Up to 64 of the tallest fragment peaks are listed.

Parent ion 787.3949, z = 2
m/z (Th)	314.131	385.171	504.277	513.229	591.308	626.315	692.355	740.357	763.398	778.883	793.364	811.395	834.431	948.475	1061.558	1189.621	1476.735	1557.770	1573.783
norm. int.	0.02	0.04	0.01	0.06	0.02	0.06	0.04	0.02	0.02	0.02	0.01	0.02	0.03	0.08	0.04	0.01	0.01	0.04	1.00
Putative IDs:
1. PTDAQINAATSQTQK (99%)
Mass error: +0.6 ppm | Bonds covered: 10 of 14
Assigned peaks: 314.13 b_3+ | 385.17 b_4+ | 504.28 y_4+ | 513.23 b_5+ | 591.31 y_5+ | 626.32 b_6+ | 692.36 y_6+ | 740.36 b_7+ | 763.40 y_7+ | 778.88 parent-NH3++ | 811.40 b_8+ | 834.43 y_8+ | 948.48 y_9+ | 1061.56 y_10+ | 1189.62 y_11+ | 1476.74 y_14+ | 1573.78 parent+

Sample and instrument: Sample species: Flavobacterium johnsoniae. Digestion of the proteins employed trypsin. What were the spectra measured on? timsTOF Pro.